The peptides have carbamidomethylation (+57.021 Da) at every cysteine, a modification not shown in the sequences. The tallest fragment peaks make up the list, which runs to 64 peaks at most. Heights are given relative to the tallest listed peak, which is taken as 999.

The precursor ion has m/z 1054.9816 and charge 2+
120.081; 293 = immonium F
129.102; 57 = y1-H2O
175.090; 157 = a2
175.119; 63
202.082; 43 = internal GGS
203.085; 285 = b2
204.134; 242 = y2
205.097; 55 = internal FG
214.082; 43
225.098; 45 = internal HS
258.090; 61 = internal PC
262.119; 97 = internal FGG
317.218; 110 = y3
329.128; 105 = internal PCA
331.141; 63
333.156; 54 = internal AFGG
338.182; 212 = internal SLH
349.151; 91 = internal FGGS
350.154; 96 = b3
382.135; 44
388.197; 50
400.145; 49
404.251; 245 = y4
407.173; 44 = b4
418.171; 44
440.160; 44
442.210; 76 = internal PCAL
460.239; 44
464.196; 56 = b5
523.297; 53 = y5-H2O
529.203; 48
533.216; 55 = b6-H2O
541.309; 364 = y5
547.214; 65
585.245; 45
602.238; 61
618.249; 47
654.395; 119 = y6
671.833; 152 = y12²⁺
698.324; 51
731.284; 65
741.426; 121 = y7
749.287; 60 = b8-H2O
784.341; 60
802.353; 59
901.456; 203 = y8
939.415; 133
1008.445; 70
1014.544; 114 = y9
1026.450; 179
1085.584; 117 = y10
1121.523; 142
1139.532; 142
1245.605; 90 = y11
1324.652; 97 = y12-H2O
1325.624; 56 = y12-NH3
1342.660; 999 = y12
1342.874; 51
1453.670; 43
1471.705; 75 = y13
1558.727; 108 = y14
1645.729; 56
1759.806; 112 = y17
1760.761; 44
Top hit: MAFGGSSEPCALCSLHSIGK
Assignment confidence: very high
Calculated mass: 2107.9489 Da
Precursor mass error: -0.1 ppm
Backbone bonds with an ion: 17 of 19
From protein: Macrophage migration inhibitory factor (MIF, P14174)
Location: 48-67
Taxon: Homo sapiens
Order taken from the database: M1-A2, G19-K20

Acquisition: The sample was prepared from Homo sapiens. Conditions of this sample: clinical group: histologically normal; time: adult; material: urinary bladder; extract: basic reversed-phase peptide fractionation; method: basic reversed-phase fractionation, LTQ Orbitrap Elite; fraction: 20. Tandem mass spectra were obtained by HCD.